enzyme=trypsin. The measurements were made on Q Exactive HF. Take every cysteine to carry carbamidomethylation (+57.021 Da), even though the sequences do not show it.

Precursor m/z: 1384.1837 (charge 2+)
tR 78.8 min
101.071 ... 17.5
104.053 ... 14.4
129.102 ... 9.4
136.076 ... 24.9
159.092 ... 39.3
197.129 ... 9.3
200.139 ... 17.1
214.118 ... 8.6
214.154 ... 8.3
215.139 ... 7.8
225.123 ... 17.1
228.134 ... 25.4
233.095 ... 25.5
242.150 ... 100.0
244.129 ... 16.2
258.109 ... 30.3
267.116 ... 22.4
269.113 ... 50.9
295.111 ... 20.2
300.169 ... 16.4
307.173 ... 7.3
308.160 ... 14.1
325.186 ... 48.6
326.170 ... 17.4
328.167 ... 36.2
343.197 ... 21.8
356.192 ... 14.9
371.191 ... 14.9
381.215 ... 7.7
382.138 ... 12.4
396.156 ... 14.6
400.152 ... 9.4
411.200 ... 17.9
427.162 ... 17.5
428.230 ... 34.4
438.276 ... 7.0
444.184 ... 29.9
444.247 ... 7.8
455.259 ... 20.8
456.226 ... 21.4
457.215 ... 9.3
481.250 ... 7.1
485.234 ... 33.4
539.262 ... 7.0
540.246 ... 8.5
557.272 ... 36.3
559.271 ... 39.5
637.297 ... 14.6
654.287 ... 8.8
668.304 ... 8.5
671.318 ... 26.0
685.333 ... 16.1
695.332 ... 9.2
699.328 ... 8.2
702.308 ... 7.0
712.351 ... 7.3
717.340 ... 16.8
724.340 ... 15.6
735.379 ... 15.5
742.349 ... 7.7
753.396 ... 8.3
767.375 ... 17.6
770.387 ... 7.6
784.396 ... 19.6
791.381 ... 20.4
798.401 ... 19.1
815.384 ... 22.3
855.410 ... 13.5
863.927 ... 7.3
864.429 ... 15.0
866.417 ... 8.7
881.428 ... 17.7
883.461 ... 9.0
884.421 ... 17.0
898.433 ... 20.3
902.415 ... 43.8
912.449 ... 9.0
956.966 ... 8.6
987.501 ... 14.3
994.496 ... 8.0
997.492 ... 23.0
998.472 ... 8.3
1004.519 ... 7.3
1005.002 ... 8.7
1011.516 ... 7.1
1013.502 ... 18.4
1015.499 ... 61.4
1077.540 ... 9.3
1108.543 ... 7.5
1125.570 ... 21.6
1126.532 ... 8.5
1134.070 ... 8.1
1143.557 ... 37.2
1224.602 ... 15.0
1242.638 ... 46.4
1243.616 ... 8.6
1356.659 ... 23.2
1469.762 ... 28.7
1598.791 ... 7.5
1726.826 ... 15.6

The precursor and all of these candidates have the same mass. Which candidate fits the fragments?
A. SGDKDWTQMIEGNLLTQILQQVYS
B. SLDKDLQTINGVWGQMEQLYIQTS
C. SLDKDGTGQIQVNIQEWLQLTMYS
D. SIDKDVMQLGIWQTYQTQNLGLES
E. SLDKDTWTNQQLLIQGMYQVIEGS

It's C: SLDKDGTGQIQVNIQEWLQLTMYS.

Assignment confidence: 0.99
Identified fragments: 101.071 imm Q | 104.053 imm M | 136.076 imm Y | 159.092 imm W | 269.113 y2 | 325.186 int QLT-18 | 343.197 int QLT | 356.192 int NIQ | 371.191 int IQE | 382.138 y3-18 | 396.156 int TMY | 400.152 y3 | 428.230 int WLQ | 444.184 int QEW | 444.247 b4 | 455.259 int IQVN | 485.234 int NIQE | 557.272 int IQEW | 559.271 b5 | 699.328 b7-18 | 717.340 b7 | 724.340 y6-18 | 735.379 b14^2 | 742.349 y6 | 855.410 b16-17^2 | 863.927 b16^2 | 864.429 b16^2 M+1 | 884.421 b9-18 | 902.415 b9 | 956.966 b17^2 | 987.501 a10 | 997.492 b10-18 | 998.472 b10-17 | 1004.519 b18-18^2 | 1005.002 b18-17^2 | 1013.502 b18^2 | 1015.499 b10 | 1077.540 b19^2 | 1125.570 b20-17^2 | 1126.532 b11-17 | 1134.070 b20^2 | 1143.557 b11 | 1224.602 b12-18 | 1242.638 b12 | 1356.659 b13 | 1469.762 b14 | 1726.826 b16